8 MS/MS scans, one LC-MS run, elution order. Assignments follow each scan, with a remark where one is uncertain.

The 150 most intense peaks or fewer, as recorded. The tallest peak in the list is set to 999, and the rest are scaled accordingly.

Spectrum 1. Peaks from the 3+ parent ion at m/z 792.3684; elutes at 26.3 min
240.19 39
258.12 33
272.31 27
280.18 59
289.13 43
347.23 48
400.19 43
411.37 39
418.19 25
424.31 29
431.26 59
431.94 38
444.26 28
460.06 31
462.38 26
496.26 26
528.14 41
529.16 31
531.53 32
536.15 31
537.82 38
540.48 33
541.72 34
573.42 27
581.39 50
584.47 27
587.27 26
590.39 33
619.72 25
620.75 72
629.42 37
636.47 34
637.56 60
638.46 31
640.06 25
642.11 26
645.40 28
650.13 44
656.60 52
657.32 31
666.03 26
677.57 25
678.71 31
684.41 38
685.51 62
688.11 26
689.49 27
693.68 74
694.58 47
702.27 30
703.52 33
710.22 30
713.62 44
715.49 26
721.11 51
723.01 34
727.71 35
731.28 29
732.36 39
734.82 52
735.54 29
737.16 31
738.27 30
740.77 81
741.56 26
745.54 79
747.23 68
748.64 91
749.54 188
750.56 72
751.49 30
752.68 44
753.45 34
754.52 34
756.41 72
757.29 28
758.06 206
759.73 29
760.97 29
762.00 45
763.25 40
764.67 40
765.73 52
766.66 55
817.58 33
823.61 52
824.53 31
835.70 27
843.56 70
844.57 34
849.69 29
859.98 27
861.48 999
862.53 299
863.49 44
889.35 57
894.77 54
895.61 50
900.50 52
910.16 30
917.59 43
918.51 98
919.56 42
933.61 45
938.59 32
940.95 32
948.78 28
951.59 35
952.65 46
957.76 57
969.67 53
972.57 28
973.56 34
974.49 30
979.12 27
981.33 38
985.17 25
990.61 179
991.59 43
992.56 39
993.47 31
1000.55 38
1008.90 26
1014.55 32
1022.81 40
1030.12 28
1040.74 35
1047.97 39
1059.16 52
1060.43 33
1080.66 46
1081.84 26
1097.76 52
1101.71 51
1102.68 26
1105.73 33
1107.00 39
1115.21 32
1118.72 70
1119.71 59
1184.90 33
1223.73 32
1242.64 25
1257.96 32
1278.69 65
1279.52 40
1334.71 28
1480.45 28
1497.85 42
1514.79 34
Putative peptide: KEDSC(+57.02)QLGYSQGPC(+57.02)LGMFK(+14.02)R (0.65); or KEDSC(+57.02)QLGYSQGPC(+57.02)LGMFKR(+14.02) (0.10)
The doubt is over which residue is modified.
Ions assigned (best match): 748.64 y6-17 or b6, 758.06 y13^2+, 861.48 b7, 918.51 b8, 919.56 b8 13C, 1514.79 y13

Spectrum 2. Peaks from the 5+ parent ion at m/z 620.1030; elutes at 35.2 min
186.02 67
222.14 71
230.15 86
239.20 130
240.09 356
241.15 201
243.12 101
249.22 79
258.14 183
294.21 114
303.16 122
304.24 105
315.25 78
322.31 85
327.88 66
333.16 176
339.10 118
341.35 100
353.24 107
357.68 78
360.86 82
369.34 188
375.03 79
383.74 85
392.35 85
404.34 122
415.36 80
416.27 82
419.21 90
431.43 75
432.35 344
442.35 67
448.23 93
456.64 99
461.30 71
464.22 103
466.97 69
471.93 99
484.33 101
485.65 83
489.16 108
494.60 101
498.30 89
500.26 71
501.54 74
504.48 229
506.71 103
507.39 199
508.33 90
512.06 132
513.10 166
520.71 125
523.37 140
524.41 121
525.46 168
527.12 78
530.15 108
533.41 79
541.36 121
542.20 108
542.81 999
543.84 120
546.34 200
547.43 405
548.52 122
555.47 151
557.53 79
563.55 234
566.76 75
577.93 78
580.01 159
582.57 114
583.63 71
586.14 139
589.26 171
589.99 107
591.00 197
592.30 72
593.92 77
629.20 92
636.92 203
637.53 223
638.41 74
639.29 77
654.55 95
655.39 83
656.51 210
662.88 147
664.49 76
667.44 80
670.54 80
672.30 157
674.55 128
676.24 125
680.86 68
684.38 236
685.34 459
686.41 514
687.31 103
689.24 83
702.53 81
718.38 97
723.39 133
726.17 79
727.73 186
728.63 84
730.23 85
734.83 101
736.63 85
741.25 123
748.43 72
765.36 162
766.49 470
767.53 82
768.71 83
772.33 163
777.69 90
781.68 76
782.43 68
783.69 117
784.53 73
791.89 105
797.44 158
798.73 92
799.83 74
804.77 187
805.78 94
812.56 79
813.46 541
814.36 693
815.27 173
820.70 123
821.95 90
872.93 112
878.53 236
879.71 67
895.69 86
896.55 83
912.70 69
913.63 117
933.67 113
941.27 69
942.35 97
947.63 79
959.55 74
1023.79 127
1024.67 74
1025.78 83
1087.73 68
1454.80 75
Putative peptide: QKVGQLEEQC(+71.04)QEPC(+57.02)QDTVKIHDVTGR (0.85)
Ions assigned: 239.20 b2-18, 240.09 b2-17, 315.25 y3-18, 327.88 b6^2+, 333.16 y3, 392.35 b7^2+, 432.35 y4, 523.37 b5-18, 541.36 b5, 542.81 y14^3+, 547.43 y5, 548.52 y5 13C, 654.55 b6, 684.38 y6, 685.34 y12^2+, 686.41 y17^3+, 736.63 b12^2+, 797.44 y7, 813.46 y14^2+, 912.70 b8, 942.35 y16^2+, 1454.80 b12-17

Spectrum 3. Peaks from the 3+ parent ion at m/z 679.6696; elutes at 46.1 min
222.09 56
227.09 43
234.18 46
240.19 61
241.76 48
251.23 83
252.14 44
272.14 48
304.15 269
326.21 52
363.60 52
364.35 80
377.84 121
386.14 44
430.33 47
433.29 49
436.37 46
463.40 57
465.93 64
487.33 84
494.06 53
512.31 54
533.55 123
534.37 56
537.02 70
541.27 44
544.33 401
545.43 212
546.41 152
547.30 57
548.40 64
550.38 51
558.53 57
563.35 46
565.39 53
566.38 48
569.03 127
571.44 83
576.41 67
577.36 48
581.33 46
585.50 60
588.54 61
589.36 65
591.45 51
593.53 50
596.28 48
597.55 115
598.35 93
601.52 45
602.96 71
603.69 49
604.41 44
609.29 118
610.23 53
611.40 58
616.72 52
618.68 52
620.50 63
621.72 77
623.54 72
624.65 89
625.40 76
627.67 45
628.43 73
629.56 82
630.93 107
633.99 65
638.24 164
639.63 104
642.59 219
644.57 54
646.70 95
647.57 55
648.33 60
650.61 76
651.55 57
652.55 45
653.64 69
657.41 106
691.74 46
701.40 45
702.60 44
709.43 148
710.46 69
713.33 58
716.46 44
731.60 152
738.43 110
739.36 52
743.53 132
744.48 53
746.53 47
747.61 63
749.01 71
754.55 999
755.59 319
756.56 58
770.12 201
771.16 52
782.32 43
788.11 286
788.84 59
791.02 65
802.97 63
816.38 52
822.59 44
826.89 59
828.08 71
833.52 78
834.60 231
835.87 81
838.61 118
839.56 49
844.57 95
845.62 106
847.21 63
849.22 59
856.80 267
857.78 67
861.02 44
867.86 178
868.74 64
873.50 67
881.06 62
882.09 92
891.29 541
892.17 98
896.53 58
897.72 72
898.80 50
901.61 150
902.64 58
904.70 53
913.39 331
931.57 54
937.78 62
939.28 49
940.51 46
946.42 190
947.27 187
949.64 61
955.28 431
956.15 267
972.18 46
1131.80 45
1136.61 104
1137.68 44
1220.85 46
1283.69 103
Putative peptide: unidentified

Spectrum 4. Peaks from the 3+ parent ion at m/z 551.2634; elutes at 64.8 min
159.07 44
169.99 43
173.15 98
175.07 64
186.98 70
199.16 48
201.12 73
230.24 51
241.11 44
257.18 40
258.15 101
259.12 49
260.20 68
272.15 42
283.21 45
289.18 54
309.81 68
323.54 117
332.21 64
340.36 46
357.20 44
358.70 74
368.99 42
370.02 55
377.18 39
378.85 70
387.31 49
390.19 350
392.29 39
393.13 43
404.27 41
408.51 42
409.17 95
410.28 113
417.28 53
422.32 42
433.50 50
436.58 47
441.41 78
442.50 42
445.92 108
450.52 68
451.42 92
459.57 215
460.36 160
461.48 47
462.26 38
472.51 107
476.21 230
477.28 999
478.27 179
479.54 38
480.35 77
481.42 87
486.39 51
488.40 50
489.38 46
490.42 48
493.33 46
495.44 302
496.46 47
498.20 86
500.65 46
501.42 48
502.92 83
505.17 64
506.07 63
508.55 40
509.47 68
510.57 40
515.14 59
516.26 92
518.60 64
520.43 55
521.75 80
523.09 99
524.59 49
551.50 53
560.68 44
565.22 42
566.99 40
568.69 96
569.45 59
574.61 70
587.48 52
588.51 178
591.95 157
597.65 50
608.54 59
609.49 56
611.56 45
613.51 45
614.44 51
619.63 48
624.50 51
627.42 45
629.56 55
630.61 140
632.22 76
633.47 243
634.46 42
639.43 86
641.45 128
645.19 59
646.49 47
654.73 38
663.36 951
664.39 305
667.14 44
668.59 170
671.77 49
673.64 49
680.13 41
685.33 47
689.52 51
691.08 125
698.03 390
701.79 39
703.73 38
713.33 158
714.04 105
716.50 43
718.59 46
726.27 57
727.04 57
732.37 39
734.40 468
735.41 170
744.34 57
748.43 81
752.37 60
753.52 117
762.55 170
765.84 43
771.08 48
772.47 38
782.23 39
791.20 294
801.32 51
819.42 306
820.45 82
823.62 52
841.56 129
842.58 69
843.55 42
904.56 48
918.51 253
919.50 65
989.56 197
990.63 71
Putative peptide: none found

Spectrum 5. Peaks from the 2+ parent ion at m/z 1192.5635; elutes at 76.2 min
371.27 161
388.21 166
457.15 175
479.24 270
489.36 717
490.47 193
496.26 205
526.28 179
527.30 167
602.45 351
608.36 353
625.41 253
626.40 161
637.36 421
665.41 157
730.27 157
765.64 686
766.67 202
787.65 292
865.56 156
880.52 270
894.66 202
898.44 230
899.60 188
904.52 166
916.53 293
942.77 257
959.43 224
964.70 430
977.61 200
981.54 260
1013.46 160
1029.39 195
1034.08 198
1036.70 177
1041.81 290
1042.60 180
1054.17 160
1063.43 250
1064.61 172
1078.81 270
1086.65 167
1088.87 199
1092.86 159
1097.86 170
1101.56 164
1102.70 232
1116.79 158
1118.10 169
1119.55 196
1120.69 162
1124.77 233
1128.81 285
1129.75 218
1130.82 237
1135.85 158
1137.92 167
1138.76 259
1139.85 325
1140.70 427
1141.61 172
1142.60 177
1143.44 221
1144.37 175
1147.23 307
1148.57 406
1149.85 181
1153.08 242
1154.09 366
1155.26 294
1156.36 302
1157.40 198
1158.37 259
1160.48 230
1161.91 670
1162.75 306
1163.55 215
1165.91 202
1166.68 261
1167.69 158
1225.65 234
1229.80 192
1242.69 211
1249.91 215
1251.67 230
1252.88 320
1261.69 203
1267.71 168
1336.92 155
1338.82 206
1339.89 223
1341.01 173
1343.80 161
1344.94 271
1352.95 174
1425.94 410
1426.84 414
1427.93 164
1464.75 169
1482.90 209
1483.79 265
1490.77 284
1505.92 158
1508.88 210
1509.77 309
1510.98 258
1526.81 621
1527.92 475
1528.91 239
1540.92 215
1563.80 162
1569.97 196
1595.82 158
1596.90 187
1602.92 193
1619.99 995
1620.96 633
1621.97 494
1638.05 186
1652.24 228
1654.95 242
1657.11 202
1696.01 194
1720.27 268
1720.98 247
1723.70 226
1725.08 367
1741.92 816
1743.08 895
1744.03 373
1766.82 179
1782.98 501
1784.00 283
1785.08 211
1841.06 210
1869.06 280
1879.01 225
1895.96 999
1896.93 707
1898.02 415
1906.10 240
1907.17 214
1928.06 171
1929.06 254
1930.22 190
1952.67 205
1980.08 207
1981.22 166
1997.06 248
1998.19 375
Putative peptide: no peptide assigned

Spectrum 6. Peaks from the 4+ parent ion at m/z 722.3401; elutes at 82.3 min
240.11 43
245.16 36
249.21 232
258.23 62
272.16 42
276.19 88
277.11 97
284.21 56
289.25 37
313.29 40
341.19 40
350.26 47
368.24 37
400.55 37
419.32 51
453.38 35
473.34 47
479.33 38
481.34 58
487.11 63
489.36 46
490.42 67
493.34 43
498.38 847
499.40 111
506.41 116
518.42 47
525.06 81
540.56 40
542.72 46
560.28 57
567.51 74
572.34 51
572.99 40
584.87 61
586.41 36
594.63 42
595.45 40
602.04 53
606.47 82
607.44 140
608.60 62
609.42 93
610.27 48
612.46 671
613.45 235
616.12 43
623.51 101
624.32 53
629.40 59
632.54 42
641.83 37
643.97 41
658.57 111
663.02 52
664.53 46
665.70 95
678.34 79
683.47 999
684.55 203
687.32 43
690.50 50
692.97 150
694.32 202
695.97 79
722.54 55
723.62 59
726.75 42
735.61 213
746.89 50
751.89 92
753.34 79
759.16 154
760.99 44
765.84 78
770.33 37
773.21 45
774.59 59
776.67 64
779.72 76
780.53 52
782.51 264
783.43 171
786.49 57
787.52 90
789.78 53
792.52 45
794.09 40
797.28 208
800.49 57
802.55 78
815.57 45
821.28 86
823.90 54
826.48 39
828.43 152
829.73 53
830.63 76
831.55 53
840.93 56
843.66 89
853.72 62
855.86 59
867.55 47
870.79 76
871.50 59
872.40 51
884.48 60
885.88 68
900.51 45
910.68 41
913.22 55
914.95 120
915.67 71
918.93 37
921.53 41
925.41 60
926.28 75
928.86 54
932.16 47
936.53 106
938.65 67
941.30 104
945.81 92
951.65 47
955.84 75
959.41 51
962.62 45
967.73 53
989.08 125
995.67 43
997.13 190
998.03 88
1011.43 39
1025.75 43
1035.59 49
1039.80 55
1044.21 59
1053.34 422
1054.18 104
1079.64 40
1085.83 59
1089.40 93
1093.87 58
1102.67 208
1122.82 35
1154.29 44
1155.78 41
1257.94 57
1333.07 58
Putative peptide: IYEDHDATQQLQGFYEQVANPLLR with a calcium ion in place of two protons (+37.947 Da) (unlocalised) (0.90)
Ions assigned: 249.21 a2, 277.11 b2, 498.38 y4, 499.40 y4 13C, 612.46 y5, 613.45 y5 13C, 683.47 y6, 684.55 y6 13C, 694.32 y11^2+, 782.51 y7, 783.43 y7 13C, 843.66 y14^2+, 910.68 y8, 989.08 b16^2+, 1053.34 b17^2+, 1102.67 b18^2+

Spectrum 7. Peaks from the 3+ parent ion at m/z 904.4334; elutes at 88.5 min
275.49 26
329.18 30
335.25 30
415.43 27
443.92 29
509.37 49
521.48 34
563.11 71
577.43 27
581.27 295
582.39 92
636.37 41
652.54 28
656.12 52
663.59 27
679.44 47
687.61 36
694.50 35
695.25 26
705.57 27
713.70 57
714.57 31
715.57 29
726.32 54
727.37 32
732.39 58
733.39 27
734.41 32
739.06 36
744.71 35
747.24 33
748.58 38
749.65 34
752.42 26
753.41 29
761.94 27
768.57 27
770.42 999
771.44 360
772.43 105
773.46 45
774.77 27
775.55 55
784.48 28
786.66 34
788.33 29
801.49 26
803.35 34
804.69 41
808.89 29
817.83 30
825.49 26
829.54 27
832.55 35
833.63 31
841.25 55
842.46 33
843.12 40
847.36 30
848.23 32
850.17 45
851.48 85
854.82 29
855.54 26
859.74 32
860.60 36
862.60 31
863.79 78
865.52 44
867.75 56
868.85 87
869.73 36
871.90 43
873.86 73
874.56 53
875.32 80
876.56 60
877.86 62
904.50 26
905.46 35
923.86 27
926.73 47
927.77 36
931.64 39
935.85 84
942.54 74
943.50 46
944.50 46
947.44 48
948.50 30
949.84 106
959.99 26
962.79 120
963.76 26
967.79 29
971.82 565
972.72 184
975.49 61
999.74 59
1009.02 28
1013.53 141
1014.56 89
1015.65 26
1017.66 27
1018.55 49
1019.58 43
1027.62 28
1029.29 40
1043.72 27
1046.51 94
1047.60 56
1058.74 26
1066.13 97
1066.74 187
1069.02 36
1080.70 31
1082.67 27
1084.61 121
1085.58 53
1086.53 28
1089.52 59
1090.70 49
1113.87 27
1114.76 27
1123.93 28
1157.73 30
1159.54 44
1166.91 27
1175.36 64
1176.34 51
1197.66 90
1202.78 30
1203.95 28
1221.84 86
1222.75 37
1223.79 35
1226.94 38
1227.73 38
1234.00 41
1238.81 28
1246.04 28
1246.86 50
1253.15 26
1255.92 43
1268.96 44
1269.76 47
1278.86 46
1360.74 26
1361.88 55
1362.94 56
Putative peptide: ASTSPDRVFFLLSALAAGDGGGYTC(+57.02)R, carrying a sodium ion in place of a proton (+21.982 Da) at an undetermined site (0.40)
Ions assigned: 335.25 y2, 581.27 b6, 582.39 b6 13C, 770.42 y7, 771.44 y7 13C, 942.54 y9, 943.50 y9 13C, 962.79 b19-18^2+, 971.82 b19^2+, 1013.53 y10, 1014.56 y10 13C, 1066.13 y20^2+, 1084.61 y11, 1085.58 y11 13C, 1197.66 y12

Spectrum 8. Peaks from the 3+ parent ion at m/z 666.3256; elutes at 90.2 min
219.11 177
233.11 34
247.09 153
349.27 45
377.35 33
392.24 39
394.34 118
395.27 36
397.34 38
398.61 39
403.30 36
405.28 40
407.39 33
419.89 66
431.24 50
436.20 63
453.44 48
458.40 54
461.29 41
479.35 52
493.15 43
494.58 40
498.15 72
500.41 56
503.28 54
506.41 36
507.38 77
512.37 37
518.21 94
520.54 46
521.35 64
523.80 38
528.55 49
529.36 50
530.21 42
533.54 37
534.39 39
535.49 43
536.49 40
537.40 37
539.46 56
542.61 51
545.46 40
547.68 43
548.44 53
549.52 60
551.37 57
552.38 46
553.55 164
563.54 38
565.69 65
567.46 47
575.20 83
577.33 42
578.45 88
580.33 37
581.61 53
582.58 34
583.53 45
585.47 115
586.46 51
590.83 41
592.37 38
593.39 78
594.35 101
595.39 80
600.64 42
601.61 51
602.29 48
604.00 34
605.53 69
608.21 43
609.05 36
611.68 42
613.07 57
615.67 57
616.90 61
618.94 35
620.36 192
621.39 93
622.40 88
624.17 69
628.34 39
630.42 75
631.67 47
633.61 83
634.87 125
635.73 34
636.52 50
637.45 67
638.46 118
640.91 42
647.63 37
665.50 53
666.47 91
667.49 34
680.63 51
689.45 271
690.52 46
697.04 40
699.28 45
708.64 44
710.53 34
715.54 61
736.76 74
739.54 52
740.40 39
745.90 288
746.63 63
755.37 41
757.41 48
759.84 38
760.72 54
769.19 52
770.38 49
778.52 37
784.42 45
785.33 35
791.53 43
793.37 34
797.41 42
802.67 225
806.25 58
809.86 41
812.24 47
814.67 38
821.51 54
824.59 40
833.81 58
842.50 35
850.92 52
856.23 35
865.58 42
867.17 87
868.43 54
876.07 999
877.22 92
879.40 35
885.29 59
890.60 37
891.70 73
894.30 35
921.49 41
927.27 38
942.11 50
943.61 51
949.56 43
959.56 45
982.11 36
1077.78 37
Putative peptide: no reliable match

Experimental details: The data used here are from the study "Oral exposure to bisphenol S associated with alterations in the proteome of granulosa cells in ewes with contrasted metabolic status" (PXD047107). organism=Ovis aries. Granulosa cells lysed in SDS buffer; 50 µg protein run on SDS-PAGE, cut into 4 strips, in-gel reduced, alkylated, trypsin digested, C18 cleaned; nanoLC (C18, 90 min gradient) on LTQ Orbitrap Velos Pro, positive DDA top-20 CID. The sample: strain: Ile-de-France; material: granulosa cells from preovulatory follicles; fraction: gel band 1. Protease: trypsin. These spectra were measured on LTQ Orbitrap Velos. Fragments were measured at unit resolution, so match them within 0.5 m/z.